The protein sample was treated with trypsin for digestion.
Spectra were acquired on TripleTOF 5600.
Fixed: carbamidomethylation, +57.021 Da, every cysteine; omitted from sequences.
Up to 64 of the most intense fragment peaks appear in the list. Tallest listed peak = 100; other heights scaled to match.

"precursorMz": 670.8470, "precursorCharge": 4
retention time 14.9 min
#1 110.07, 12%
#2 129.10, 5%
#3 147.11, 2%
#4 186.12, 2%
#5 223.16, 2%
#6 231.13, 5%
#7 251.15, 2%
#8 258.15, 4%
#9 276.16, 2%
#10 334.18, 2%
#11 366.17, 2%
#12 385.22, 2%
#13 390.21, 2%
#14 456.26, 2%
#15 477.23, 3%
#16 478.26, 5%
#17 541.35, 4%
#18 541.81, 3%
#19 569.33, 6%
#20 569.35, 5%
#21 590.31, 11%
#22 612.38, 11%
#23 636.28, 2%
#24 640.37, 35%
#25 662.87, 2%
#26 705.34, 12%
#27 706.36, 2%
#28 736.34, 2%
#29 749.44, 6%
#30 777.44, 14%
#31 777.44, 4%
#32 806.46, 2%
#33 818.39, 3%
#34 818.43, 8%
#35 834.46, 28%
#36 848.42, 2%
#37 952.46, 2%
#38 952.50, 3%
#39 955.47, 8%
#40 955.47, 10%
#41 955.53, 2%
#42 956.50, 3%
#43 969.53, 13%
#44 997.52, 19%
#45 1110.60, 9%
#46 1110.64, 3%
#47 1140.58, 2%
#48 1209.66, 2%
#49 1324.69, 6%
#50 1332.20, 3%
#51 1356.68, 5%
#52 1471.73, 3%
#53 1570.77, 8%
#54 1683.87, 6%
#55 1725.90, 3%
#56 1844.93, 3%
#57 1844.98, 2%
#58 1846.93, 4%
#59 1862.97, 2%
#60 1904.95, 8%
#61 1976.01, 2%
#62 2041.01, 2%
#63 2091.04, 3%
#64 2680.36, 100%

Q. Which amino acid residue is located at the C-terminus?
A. The residue is lysine (K).

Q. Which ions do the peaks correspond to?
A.
m/z 147.11: y1
m/z 276.16: y2
m/z 390.21: y3
m/z 477.23: y4
m/z 590.31: y5
m/z 705.34: y6
m/z 818.43: y7
m/z 955.47: y8
m/z 1140.58: y10
m/z 1356.68: y12
m/z 1471.73: y13
m/z 736.34: y13²⁺
m/z 1570.77: y14
m/z 1683.87: y15
m/z 1846.93: y16
m/z 952.46: y17²⁺
m/z 2041.01: y18
m/z 385.22: b3
m/z 456.26: b4
m/z 569.33: b5
m/z 640.37: b6
m/z 777.44: b7
m/z 834.46: b8
m/z 997.52: b9
m/z 1110.60: b10
m/z 1209.66: b11
m/z 1324.69: b12
m/z 706.36: b13²⁺
m/z 1725.90: b16
m/z 1862.97: b17
m/z 1976.01: b18
m/z 2091.04: b19
m/z 129.10: y1-H2O
m/z 258.15: y2-H2O
m/z 1844.93: b17-H2O
m/z 541.35: a5
m/z 612.38: a6
m/z 749.44: a7
m/z 806.46: a8
m/z 969.53: a9
m/z 2680.36: parent
m/z 186.12: int GK
m/z 223.16: int HI-CO
m/z 251.15: int HI
m/z 334.18: int GYI
m/z 366.17: int HID
m/z 110.07: H immonium

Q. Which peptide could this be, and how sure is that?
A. IRDAIAHGYIVDSEGKHIDISNEK
Confidence: secure
Other contenders: n/a

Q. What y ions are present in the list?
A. y1, y2, y3, y4, y5, y6, y7, y8, y10, y12, y13, y14, y15, y16, y17 and y18.

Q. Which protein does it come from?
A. Hemocyanin (A0A1Y0DT76), residues 310 to 333 (other genes whose proteins hold it: 4).

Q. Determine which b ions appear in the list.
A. b3, b4, b5, b6, b7, b8, b9, b10, b11, b12, b13, b16, b17, b18 and b19.

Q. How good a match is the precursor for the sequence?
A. Calc. m/z 670.8477, error -1.0 ppm.